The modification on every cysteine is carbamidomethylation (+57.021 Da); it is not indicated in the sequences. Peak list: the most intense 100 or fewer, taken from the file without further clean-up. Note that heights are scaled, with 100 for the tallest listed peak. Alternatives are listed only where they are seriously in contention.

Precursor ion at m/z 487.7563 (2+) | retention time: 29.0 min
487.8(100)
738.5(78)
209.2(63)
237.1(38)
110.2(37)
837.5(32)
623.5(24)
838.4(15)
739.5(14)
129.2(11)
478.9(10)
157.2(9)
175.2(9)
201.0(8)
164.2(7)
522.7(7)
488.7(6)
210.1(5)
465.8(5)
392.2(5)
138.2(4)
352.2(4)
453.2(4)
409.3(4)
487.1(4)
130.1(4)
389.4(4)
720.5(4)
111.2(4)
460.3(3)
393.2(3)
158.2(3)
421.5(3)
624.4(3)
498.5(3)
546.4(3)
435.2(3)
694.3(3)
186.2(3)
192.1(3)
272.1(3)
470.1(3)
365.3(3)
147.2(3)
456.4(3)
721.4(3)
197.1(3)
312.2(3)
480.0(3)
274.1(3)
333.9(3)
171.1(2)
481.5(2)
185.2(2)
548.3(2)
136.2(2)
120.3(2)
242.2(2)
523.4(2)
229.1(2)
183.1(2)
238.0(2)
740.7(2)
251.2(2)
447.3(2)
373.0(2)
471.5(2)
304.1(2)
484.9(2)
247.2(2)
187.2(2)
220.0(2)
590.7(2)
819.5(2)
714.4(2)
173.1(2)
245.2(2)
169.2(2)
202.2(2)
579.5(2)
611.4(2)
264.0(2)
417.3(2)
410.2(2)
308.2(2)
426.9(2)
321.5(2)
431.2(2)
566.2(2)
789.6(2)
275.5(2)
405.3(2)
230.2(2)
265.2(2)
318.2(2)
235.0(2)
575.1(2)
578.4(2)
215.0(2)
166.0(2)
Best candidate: HVDTIFSR
Certainty: secure, 99%
Modifications: none | Elemental formula: C43H67N13O13 | Calculated monoisotopic mass: 973.4981 Da | Mass error: -0.1 ppm | Share of listed intensity explained: 47% | Cleavages seen: 6 of 7 | Observed mass: 973.498 Da
Identified fragments: {"157.2": "y1-H2O", "175.2": "y1", "209.2": "a2", "237.1": "b2", "245.2": "y2-NH3", "352.2": "b3", "409.3": "y3", "435.2": "b4-H2O", "453.2": "b4", "478.9": "prec-H2O++", "548.3": "b5-H2O", "623.5": "y5", "624.4": "y5 M+1", "738.5": "y6", "739.5": "y6 M+1", "819.5": "y7-H2O", "837.5": "y7", "838.4": "y7 M+1"}

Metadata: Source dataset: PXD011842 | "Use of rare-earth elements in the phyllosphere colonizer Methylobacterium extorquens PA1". Biological source: Methylorubrum extorquens PA1. Recorded for this sample: strain: PA1; material: bacterial cells. The protease here was trypsin. Which instrument and fragmentation? Orbitrap Fusion and HCD. Fragment masses are of low resolution, good to about 0.5 m/z.